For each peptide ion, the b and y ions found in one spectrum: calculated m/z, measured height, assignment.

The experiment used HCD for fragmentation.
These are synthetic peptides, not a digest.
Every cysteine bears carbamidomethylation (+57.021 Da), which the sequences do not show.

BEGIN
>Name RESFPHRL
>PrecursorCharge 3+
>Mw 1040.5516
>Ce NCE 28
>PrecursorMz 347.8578
213.135 -> 0.040 <y3^2>
261.661 -> 0.410 <y4^2>
286.151 -> 0.180 <b2>
288.203 -> 0.130 <y2>
373.183 -> 0.990 <b3>
425.262 -> 0.720 <y3>
520.251 -> 0.460 <b4>
522.315 -> 1.000 <y4>
669.383 -> 0.020 <y5>
END

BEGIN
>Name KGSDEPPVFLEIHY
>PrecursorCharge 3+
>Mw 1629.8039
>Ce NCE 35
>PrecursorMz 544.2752
182.081 -> 0.210 <y1>
186.124 -> 0.020 <b2>
259.116 -> 0.030 <b5^2>
307.643 -> 0.250 <b6^2>
319.140 -> 1.000 <y2>
337.679 -> 0.050 <y5^2>
356.169 -> 0.140 <b7^2>
388.183 -> 0.110 <b4>
411.213 -> 0.050 <y6^2>
432.224 -> 0.220 <y3>
509.274 -> 0.020 <y8^2>
517.225 -> 0.860 <b5>
557.800 -> 0.040 <y9^2>
561.267 -> 0.260 <y4>
614.278 -> 0.830 <b6>
674.351 -> 0.250 <y5>
810.399 -> 0.330 <b8>
821.419 -> 0.300 <y6>
920.488 -> 0.050 <y7>
957.468 -> 0.080 <b9>
1017.540 -> 0.030 <y8>
END

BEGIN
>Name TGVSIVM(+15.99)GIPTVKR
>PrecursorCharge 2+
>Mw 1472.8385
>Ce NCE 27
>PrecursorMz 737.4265
159.076 -> 0.030 <b2>
175.119 -> 0.150 <y1>
258.145 -> 0.120 <b3>
303.214 -> 0.090 <y2>
345.177 -> 0.150 <b4>
402.282 -> 0.030 <y3>
458.261 -> 0.150 <b5>
459.266 -> 0.050 <y8^2>
503.330 -> 0.020 <y4>
508.800 -> 0.160 <y9^2>
557.329 -> 0.100 <b6>
565.342 -> 0.160 <y10^2>
600.383 -> 1.000 <y5>
608.858 -> 0.470 <y11^2>
658.392 -> 0.130 <y12^2>
686.903 -> 0.060 <y13^2>
704.365 -> 0.050 <b7>
713.467 -> 0.080 <y6>
761.386 -> 0.040 <b8>
770.488 -> 0.560 <y7>
874.470 -> 0.180 <b9>
917.524 -> 0.550 <y8>
1016.592 -> 0.690 <y9>
1129.676 -> 0.090 <y10>
1216.708 -> 0.110 <y11>
END

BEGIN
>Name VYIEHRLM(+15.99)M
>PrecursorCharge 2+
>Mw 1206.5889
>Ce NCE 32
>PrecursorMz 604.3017
150.058 -> 0.030 <y1>
263.139 -> 1.000 <b2>
297.094 -> 0.090 <y2>
352.173 -> 0.140 <y5^2>
376.223 -> 0.070 <b3>
410.178 -> 0.020 <y3>
416.694 -> 0.120 <y6^2>
456.259 -> 0.080 <b7^2>
473.236 -> 0.380 <y7^2>
505.266 -> 0.040 <b4>
529.776 -> 0.100 <b8^2>
554.768 -> 0.450 <y8^2>
566.279 -> 0.210 <y4>
642.325 -> 0.030 <b5>
703.338 -> 0.770 <y5>
798.426 -> 0.070 <b6>
832.380 -> 0.990 <y6>
911.510 -> 0.020 <b7>
945.464 -> 0.930 <y7>
1108.528 -> 0.200 <y8>
END

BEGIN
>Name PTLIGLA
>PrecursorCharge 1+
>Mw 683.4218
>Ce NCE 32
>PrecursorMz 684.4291
199.108 -> 0.310 <b2>
203.139 -> 0.050 <y2>
260.160 -> 0.050 <y3>
312.192 -> 1.000 <b3>
373.245 -> 0.070 <y4>
425.276 -> 0.180 <b4>
482.297 -> 0.240 <b5>
486.329 -> 0.030 <y5>
595.381 -> 0.120 <b6>
END

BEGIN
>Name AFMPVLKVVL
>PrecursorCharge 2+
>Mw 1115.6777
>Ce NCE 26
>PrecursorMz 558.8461
132.102 -> 0.090 <y1>
219.113 -> 0.680 <b2>
231.170 -> 0.060 <y2>
350.153 -> 0.110 <b3>
384.273 -> 0.570 <y7^2>
394.230 -> 0.020 <b7^2>
443.765 -> 0.050 <b8^2>
447.206 -> 0.010 <b4>
449.793 -> 0.420 <y8^2>
458.334 -> 0.060 <y4>
493.299 -> 0.010 <b9^2>
546.274 -> 0.020 <b5>
571.418 -> 0.090 <y5>
659.359 -> 0.040 <b6>
670.486 -> 0.050 <y6>
767.539 -> 1.000 <y7>
787.453 -> 0.030 <b7>
886.522 -> 0.210 <b8>
898.579 -> 0.110 <y8>
985.590 -> 0.100 <b9>
END

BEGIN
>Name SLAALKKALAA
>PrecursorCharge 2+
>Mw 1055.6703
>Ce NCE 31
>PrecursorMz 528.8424
161.092 -> 0.270 <y2>
201.123 -> 1.000 <b2>
272.160 -> 0.590 <b3>
343.198 -> 0.270 <b4>
357.747 -> 0.040 <y7^2>
393.266 -> 0.200 <y8^2>
428.784 -> 0.800 <y9^2>
448.800 -> 0.040 <b9^2>
456.282 -> 0.050 <b5>
473.308 -> 0.220 <y5>
484.319 -> 0.060 <b10^2>
485.326 -> 0.150 <y10^2>
601.403 -> 0.340 <y6>
714.487 -> 0.280 <y7>
783.509 -> 0.080 <b8>
785.524 -> 0.280 <y8>
856.561 -> 0.550 <y9>
896.593 -> 0.130 <b9>
END

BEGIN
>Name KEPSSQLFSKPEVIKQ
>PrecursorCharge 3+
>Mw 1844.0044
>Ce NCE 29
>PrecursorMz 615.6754
147.076 -> 0.950 <y1>
258.145 -> 0.203 <b2>
275.171 -> 0.373 <y2>
329.164 -> 0.017 <b6^2>
357.213 -> 0.136 <y6^2>
388.255 -> 0.102 <y3>
421.261 -> 0.034 <y7^2>
464.777 -> 0.034 <y8^2>
487.324 -> 0.034 <y4>
529.262 -> 0.017 <b5>
538.311 -> 0.034 <y9^2>
594.853 -> 0.034 <y10^2>
657.320 -> 0.102 <b6>
679.851 -> 0.034 <b12^2>
702.398 -> 0.068 <y12^2>
713.419 -> 0.390 <y6>
729.385 -> 0.085 <b13^2>
745.914 -> 0.051 <y13^2>
770.404 -> 0.136 <b7>
785.927 -> 0.305 <b14^2>
794.441 -> 1.000 <y14^2>
849.975 -> 0.254 <b15^2>
858.962 -> 0.119 <y15^2>
917.473 -> 0.136 <b8>
928.546 -> 0.119 <y8>
1004.505 -> 0.085 <b9>
1075.615 -> 0.102 <y9>
1132.600 -> 0.034 <b10>
1188.699 -> 0.034 <y10>
END

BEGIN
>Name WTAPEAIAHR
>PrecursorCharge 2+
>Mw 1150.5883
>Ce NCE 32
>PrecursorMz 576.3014
175.119 -> 0.130 <y1>
288.134 -> 0.140 <b2>
312.178 -> 0.050 <y2>
348.693 -> 0.010 <y6^2>
383.215 -> 0.140 <y3>
397.219 -> 0.570 <y7^2>
432.738 -> 0.300 <y8^2>
483.262 -> 0.030 <y9^2>
496.299 -> 0.090 <y4>
567.336 -> 0.170 <y5>
656.304 -> 0.020 <b6>
696.379 -> 0.120 <y6>
793.432 -> 1.000 <y7>
864.469 -> 0.550 <y8>
965.516 -> 0.190 <y9>
END

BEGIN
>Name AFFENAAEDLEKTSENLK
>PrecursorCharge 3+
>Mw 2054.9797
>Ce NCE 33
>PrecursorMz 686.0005
147.113 -> 0.380 <y1>
219.113 -> 1.000 <b2>
260.197 -> 0.250 <y2>
366.181 -> 0.150 <b3>
374.240 -> 0.240 <y3>
410.232 -> 0.050 <y7^2>
474.753 -> 0.040 <y8^2>
495.224 -> 0.040 <b4>
503.282 -> 0.090 <y4>
531.295 -> 0.100 <y9^2>
588.809 -> 0.170 <y10^2>
590.314 -> 0.330 <y5>
653.330 -> 0.280 <y11^2>
683.320 -> 0.020 <b12^2>
688.849 -> 0.660 <y12^2>
691.362 -> 0.610 <y6>
724.367 -> 0.620 <y13^2>
781.389 -> 0.950 <y14^2>
819.457 -> 0.500 <y7>
845.910 -> 0.650 <y15^2>
919.444 -> 0.680 <y16^2>
948.500 -> 0.410 <y8>
1061.584 -> 0.260 <y9>
1176.611 -> 0.420 <y10>
1305.653 -> 0.380 <y11>
1376.690 -> 0.310 <y12>
1447.728 -> 0.080 <y13>
1561.770 -> 0.040 <y14>
END

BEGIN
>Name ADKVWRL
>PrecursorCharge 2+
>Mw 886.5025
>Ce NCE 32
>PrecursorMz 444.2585
132.102 -> 0.020 <y1>
187.071 -> 0.050 <b2>
288.203 -> 0.070 <y2>
315.166 -> 0.030 <b3>
351.227 -> 0.210 <y5^2>
378.711 -> 0.060 <b6^2>
408.740 -> 0.120 <y6^2>
414.235 -> 0.110 <b4>
474.282 -> 0.790 <y3>
573.351 -> 1.000 <y4>
701.446 -> 0.240 <y5>
816.473 -> 0.080 <y6>
END